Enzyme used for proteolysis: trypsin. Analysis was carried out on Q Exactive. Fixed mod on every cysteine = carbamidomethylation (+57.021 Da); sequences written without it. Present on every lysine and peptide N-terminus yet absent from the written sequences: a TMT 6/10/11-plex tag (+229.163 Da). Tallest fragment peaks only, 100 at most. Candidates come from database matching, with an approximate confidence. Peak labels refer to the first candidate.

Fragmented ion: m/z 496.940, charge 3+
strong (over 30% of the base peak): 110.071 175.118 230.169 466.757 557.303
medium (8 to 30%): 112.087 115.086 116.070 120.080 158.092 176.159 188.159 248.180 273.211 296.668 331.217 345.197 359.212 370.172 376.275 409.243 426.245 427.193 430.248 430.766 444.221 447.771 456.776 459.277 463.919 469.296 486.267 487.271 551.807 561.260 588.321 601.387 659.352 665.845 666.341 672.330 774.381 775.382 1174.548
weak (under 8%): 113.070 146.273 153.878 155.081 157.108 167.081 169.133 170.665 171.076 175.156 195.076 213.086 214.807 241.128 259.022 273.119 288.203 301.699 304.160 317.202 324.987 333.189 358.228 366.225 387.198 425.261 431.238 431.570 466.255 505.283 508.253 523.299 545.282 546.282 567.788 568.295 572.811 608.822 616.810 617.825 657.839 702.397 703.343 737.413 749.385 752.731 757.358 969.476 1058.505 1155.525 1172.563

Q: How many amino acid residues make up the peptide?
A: Peptide length = 9 residues.

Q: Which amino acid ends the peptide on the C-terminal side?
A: Arginine, symbol R.

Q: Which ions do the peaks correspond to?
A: y(1) +R at 175.118 | y(3) +PD at 387.198 | y(4) +G at 444.221 | y(5) +L at 557.303 | y(6) +D at 672.330 | y(8)++ +KD at 572.811 | b(1) +D at 345.197 | b(3)++ +KD at 409.243 | b(4)++ +D at 466.757 | b(5)++ +L at 523.299 | b(6)++ +G at 551.807 | y(1)-H2O at 157.108 | y(1)-NH3 at 158.092 | y(2)-NH3 at 273.119 | y(3)-NH3 at 370.172 | y(4)-NH3 at 427.193 | a(1) at 317.202 | KDD internal at 588.321 | imm R-NH3 at 112.087 | intact tag at 230.169

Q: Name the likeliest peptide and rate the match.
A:
1) DKDDLGPDR (prob. 0.99)